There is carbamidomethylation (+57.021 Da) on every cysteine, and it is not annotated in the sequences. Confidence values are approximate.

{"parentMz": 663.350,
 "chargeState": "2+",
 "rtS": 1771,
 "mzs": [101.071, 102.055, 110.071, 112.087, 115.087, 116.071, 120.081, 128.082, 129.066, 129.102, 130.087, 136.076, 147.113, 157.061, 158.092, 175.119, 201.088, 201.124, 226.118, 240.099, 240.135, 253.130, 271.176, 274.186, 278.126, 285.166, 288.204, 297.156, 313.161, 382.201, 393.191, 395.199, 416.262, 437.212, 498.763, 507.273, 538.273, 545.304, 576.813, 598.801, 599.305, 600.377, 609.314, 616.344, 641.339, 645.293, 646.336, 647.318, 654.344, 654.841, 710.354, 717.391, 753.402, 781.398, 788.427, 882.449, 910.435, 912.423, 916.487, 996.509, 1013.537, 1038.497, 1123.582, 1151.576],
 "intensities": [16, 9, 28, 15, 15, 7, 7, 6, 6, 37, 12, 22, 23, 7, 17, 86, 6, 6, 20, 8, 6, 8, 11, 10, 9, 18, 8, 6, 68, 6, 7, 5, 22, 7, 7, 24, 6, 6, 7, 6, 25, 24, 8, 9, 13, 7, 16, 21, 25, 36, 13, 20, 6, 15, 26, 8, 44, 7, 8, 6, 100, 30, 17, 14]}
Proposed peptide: [+27.9949]-QRPQATAEQIR (90%)
Mods: formylation on the N-terminus
Calculated mass: 1324.6848 Da
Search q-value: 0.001
Measured neutral mass: 1324.685 Da
Order not shown by the fragments: none
Fragment annotation:
175.119	y_1
288.204	y_2
416.262	y_3
545.304	y_4
616.344	y_5
717.391	y_6
788.427	y_7
916.487	y_8
1013.537	y_9
507.273	y_9^2
157.061	b_1
313.161	b_2
538.273	b_4
609.314	b_5
710.354	b_6
781.398	b_7
910.435	b_8
1038.497	b_9
1151.576	b_10
158.092	y_1-17
271.176	y_2-17
996.509	y_9-17
498.763	y_9-17^2
576.813	y_10-17^2
393.191	b_3-17
382.201	b_7-18^2
129.066	a_1
285.166	a_2
753.402	a_7
882.449	a_8
1123.582	a_10
654.344	prec-18^2
654.841	prec-17^2
201.088	internal AE
226.118	internal PQ
297.156	internal PQA
101.071	imm(Q)
102.055	imm(E)
112.087	imm(R-17)

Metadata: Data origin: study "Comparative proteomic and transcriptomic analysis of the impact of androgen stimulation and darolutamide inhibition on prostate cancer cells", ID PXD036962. Taxon: Homo sapiens. Sample conditions: strain: VCaP; material: prostate cancer cell line. Protein digestion was performed with trypsin. Measured on Q Exactive Plus (HCD).